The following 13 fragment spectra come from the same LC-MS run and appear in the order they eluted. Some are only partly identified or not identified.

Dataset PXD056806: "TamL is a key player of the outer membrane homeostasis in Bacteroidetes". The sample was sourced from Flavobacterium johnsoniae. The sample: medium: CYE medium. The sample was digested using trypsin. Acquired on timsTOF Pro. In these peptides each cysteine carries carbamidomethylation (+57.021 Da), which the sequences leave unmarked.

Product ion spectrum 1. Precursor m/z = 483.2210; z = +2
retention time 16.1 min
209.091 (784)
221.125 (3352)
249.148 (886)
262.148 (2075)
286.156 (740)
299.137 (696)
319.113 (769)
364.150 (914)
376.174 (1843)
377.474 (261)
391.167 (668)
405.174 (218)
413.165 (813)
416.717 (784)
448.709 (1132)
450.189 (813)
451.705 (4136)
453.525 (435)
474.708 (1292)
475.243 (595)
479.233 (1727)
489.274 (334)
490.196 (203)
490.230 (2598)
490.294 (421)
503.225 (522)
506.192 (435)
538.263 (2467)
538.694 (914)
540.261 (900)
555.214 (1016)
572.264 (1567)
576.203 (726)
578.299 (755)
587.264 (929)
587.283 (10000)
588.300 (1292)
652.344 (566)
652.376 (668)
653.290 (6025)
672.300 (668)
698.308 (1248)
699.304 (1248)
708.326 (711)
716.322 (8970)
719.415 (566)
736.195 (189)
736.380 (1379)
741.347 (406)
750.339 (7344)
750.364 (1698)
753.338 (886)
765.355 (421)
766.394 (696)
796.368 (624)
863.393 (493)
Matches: {"NTPDFESR": "98%"}
Calculated mass: 964.4250 Da
Explained intensity: 24%
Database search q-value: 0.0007
Order taken from the database: N1-T2, F5-E6, S7-R8
Fragment ions: 262.15 -> y(2); 538.26 -> y(4); 653.29 -> y(5); 750.34 -> y(6); 474.71 -> p-NH3^2; 364.15 -> FES internal

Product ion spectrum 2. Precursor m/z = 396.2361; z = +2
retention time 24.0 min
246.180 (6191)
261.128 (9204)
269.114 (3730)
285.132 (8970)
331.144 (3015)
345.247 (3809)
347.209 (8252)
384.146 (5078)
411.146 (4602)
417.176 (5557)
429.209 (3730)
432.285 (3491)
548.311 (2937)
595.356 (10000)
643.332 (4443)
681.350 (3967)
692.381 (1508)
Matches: {"VPYSVVK": "99%"}
Calculated mass: 790.4589 Da
Explained intensity: 31%
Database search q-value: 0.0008
Order taken from the database: V1-P2, V6-K7
Fragment ions: 246.18 -> y(2); 345.25 -> y(3); 432.29 -> y(4); 595.36 -> y(5); 429.21 -> b(4)-H2O

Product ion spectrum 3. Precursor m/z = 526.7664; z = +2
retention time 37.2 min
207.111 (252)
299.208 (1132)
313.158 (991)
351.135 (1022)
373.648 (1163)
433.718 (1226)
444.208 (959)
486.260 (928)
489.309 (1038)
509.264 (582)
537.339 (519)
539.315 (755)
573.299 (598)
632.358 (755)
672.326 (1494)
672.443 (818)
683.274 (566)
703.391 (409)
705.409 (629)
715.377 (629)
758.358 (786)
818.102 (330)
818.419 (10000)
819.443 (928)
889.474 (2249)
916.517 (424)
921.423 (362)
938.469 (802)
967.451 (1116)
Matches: {"YADASGLLDK": "90%"}
Calculated mass: 1051.5186 Da
Explained intensity: 41%
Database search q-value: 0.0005
Order taken from the database: S5-K10
Fragment ions: 632.36 -> y(6); 703.39 -> y(7); 818.42 -> y(8); 889.47 -> y(9); 207.11 -> a(2)

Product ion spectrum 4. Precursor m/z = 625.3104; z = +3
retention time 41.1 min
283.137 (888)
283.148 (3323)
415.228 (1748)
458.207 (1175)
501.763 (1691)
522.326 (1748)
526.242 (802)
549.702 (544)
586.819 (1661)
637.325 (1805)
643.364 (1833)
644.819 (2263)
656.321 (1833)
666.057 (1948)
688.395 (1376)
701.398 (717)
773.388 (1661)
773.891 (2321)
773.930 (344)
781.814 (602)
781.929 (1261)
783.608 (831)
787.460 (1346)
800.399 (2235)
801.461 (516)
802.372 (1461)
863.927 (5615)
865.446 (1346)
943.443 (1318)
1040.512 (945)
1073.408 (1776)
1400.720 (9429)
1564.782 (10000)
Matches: {"FYYDIVAERENNGRK": "90%"}
Calculated mass: 1872.9119 Da
Explained intensity: 40%
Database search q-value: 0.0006
Order taken from the database: V6-A7, E8-K15
Fragment ions: 501.76 -> y(8)^2; 586.82 -> y(10)^2; 643.36 -> y(11)^2; 1400.72 -> y(12); 863.93 -> y(14)^2; 773.39 -> y(13)-H2O^2; 773.89 -> y(13)-NH3^2; 283.15 -> a(2)

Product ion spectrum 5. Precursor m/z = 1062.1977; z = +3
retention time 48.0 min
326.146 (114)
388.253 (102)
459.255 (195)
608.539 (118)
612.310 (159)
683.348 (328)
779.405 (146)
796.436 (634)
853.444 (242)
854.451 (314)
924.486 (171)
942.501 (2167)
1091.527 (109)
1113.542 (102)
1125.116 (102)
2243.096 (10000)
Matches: {"VAATEAAASGIHWTFAPM(+15.99)VDISRDPRWGR": "60%"}
Fragment ions: 942.50 -> b(11); 2243.10 -> b(22); 1113.54 -> y(18)-NH3^2; 924.49 -> b(11)-H2O

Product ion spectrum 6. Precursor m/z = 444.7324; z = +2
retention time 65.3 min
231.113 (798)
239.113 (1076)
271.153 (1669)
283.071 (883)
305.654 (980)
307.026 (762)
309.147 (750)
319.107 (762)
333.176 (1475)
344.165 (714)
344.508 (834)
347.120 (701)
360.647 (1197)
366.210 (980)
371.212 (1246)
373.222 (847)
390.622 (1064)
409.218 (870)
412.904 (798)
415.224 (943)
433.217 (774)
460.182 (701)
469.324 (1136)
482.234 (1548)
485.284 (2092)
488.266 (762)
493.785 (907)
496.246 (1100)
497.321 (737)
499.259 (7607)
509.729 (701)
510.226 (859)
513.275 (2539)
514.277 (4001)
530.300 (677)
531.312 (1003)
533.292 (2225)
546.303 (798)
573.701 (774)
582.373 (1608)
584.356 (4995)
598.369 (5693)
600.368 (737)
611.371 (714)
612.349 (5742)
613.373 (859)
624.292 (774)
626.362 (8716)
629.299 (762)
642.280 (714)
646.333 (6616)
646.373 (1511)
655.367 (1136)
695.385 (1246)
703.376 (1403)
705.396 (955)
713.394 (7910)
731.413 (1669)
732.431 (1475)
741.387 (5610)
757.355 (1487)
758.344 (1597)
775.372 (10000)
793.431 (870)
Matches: not identified

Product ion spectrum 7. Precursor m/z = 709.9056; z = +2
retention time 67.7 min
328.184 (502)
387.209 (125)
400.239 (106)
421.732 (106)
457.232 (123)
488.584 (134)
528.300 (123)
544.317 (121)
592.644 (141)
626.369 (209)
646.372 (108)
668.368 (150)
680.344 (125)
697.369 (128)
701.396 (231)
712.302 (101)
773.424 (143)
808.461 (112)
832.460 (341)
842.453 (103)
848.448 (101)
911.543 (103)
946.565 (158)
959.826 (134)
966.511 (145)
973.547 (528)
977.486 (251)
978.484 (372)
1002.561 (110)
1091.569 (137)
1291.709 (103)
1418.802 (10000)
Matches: {"RLEQVFSLIGEK": "90%"}
Calculated mass: 1417.7929 Da
Explained intensity: 75%
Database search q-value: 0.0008
Order taken from the database: R1-V5, S7-L8, I9-K12
Fragment ions: 646.37 -> y(6); 626.37 -> b(5); 773.42 -> b(6); 973.55 -> b(8); 1002.56 -> y(9)-H2O; 842.45 -> b(7)-H2O; 421.73 -> b(7)-H2O^2; 701.40 -> p-NH3^2; 1418.80 -> p

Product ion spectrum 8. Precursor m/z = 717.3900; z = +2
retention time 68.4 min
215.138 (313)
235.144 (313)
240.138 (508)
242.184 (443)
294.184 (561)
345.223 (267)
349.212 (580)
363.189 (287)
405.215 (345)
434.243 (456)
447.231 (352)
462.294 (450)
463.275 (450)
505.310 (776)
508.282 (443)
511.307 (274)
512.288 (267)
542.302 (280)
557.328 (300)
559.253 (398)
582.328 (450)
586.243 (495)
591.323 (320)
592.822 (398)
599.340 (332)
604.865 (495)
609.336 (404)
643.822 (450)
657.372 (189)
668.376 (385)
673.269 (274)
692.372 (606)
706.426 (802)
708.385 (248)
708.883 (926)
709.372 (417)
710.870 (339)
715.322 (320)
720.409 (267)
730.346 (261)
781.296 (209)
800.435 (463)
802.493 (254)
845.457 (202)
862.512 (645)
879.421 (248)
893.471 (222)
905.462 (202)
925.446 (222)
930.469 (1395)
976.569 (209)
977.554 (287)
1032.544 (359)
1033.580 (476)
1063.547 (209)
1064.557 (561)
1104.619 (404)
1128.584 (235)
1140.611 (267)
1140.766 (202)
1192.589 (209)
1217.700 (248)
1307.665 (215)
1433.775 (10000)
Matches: {"KLEEELGMPLFK": "90%"}
Calculated mass: 1432.7636 Da
Explained intensity: 44%
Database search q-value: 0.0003
Order taken from the database: K1-L2, E4-L6, G7-M8, P9-L10, F11-K12
Fragment ions: 294.18 -> y(2); 692.37 -> y(6); 1063.55 -> y(9); 1192.59 -> y(10); 242.18 -> b(2); 930.47 -> b(8); 1140.61 -> b(10); 363.19 -> b(6)-NH3^2; 708.39 -> p-H2O^2; 708.88 -> p-NH3^2; 1433.78 -> p

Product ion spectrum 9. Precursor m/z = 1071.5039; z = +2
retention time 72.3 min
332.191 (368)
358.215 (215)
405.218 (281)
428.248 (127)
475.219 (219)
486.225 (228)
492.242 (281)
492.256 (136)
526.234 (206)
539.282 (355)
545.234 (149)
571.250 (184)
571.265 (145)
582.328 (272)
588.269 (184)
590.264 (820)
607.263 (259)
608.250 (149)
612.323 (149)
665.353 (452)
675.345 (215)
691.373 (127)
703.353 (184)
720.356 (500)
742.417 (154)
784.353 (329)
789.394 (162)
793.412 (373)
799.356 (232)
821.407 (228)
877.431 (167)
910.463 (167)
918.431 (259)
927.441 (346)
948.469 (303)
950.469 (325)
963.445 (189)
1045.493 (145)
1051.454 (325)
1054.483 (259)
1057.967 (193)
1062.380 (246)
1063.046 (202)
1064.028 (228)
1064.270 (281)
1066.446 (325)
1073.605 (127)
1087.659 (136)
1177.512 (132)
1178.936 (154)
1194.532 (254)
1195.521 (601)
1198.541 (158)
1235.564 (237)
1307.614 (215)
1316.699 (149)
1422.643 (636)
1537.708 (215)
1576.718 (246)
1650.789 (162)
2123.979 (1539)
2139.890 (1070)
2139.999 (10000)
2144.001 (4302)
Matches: no reliable match

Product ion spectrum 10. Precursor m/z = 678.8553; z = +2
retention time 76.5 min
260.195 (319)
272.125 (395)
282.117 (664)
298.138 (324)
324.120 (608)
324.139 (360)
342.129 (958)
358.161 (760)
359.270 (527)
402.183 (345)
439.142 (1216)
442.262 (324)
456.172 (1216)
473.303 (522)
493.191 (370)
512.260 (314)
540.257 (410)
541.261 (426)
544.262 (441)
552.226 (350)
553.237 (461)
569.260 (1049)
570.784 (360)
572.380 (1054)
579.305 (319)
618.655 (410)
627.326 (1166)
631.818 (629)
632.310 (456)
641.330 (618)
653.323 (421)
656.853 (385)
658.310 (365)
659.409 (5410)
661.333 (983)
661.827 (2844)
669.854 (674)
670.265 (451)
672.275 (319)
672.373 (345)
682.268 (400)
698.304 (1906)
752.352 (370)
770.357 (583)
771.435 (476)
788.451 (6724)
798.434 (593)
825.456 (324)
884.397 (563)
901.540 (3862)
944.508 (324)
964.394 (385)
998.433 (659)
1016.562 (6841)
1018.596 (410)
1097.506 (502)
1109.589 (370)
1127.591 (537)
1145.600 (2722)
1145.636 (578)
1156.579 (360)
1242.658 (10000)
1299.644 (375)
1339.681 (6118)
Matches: {"NMFFTGVTAQIK": "50%"}
Fragment ions: 260.20 -> y(2); 659.41 -> y(6); 1242.66 -> y(11); 698.30 -> b(6); 1097.51 -> b(10); 442.26 -> y(4)-NH3; 669.85 -> p-H2O^2

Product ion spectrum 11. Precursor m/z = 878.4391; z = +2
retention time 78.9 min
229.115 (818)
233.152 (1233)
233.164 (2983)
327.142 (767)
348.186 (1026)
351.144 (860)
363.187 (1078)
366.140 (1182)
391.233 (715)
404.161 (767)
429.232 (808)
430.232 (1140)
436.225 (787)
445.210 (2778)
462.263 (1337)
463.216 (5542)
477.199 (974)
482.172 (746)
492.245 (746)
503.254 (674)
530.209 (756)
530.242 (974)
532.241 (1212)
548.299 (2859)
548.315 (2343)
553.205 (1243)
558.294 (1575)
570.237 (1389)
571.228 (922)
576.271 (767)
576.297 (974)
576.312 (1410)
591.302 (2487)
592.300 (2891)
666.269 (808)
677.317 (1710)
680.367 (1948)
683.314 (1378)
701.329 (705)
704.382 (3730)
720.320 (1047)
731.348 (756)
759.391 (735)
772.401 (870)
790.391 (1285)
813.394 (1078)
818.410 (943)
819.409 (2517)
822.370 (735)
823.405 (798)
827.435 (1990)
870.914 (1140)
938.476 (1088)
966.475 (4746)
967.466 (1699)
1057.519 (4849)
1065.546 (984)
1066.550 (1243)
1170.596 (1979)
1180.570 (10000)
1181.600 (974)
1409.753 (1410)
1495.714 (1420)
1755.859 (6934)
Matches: {"IFSDIDVFDIEVDTK": "99%"}
Calculated mass: 1754.8614 Da
Explained intensity: 46%
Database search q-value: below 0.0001
Order taken from the database: I1-F2, S3-D4, E11-V12, D13-K15
Fragment ions: 363.19 -> y(3); 591.30 -> y(5); 704.38 -> y(6); 819.41 -> y(7); 966.48 -> y(8); 1065.55 -> y(9); 1180.57 -> y(10); 1495.71 -> y(13); 463.22 -> b(4); 576.30 -> b(5); 790.39 -> b(7); 445.21 -> b(4)-H2O; 558.29 -> b(5)-H2O; 233.16 -> a(2); 1755.86 -> p; 477.20 -> DVFD internal; 1066.55 -> y(9) M+1

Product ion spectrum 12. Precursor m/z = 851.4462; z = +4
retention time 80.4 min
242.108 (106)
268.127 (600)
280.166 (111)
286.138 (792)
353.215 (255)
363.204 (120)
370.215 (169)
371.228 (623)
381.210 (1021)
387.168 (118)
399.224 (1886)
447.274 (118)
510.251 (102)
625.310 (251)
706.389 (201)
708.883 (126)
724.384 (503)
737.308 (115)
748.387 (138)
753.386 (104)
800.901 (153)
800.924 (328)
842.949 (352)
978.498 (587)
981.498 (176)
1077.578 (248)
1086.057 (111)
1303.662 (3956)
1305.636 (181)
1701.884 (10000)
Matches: none found

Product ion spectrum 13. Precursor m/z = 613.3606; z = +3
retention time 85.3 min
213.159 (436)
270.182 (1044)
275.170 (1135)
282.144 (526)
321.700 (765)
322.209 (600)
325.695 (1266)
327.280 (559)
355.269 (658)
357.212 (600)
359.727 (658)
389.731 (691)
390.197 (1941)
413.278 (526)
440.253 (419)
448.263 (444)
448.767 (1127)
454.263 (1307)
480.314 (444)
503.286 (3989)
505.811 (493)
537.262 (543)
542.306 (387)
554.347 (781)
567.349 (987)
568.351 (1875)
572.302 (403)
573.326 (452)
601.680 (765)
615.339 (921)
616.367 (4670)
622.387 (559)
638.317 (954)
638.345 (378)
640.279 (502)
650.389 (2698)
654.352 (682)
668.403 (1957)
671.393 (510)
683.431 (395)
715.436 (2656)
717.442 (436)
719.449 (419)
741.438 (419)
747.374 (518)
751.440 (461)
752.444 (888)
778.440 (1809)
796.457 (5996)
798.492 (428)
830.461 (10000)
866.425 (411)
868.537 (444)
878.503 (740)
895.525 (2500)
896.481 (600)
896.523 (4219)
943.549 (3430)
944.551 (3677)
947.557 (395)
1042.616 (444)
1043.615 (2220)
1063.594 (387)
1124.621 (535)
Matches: {"KIDPITQVLDVILDQK": "99%"}
Calculated mass: 1837.0561 Da
Explained intensity: 64%
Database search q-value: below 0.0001
Order taken from the database: K1-D3, Q15-K16
Fragment ions: 275.17 -> y(2); 390.20 -> y(3); 503.29 -> y(4); 616.37 -> y(5); 715.44 -> y(6); 830.46 -> y(7); 943.55 -> y(8); 1042.62 -> y(9); 741.44 -> y(13)^2; 357.21 -> b(3); 454.26 -> b(4); 567.35 -> b(5); 668.40 -> b(6); 796.46 -> b(7); 895.53 -> b(8); 448.26 -> b(8)^2; 650.39 -> b(6)-H2O; 325.70 -> b(6)-H2O^2; 778.44 -> b(7)-H2O; 389.73 -> b(7)-H2O^2; 878.50 -> b(8)-NH3; 213.16 -> VL internal; 440.25 -> PITQ internal; 944.55 -> y(8) M+1